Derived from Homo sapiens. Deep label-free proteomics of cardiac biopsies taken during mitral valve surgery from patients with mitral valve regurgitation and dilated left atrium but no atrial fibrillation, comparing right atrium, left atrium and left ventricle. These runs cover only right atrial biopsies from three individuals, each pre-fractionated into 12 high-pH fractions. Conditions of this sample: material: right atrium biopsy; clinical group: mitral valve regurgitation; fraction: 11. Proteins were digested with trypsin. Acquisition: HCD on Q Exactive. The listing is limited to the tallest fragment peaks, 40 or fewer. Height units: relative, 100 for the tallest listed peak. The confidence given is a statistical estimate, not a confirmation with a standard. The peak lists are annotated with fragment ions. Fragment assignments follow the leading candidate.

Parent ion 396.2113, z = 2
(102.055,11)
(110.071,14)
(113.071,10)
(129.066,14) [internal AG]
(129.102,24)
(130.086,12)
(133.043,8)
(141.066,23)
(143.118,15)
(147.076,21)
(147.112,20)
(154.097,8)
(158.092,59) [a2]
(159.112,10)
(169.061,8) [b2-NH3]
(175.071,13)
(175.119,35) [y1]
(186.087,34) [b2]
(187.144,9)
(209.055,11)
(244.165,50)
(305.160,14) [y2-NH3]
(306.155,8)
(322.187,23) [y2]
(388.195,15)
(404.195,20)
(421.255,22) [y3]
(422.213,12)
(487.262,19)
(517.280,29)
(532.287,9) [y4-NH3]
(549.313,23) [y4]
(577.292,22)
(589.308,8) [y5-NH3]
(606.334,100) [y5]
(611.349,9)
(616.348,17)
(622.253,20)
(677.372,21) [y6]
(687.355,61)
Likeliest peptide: NAGQVFR - 0.99
Formula: C34H54N12O10
Error: -0.7 ppm
Protein match: Synaptojanin-1 (SYNJ1, O43426)
Location: 765-771
Order taken from the database: none